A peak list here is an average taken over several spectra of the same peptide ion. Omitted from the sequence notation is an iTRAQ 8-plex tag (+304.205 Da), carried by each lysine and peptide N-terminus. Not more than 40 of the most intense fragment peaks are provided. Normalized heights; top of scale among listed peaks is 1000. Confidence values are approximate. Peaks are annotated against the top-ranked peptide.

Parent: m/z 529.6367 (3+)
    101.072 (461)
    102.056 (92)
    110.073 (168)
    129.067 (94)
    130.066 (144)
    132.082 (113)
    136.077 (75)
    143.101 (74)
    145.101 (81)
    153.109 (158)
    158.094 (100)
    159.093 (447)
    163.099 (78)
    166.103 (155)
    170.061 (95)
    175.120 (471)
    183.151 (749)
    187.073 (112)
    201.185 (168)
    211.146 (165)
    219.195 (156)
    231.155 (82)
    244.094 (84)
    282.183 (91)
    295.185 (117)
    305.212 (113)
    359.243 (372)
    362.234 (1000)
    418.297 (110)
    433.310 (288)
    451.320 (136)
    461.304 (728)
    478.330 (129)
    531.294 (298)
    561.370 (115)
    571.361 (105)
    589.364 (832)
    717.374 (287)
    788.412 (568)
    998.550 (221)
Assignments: {"362.234": "b1", "589.364": "b3", "183.151": "int. PI-CO", "461.304": "b2", "788.412": "y7", "175.120": "y1", "101.072": "imm. Q", "159.093": "imm. W", "359.243": "y3", "531.294": "y5", "433.310": "a2", "717.374": "y6", "998.550": "y9", "211.146": "int. PI", "561.370": "a3", "305.212": "cleaved tag", "187.073": "int. DA", "571.361": "b3-H2O", "158.094": "y1-NH3", "282.183": "int. PIA", "244.094": "int. GDA"}
Possible peptides:
* GVQPIAWGDALR | 99%
Theoretical neutral mass: 1585.8883 Da
Intensity explained: 77%
Backbone bonds with an ion: 8 of 11
Organism: Escherichia coli
Residues whose order the peaks leave open: P4-I5, G8-D9, A10-L11

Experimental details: The sample was sourced from Escherichia coli. Precursors were fragmented using HCD.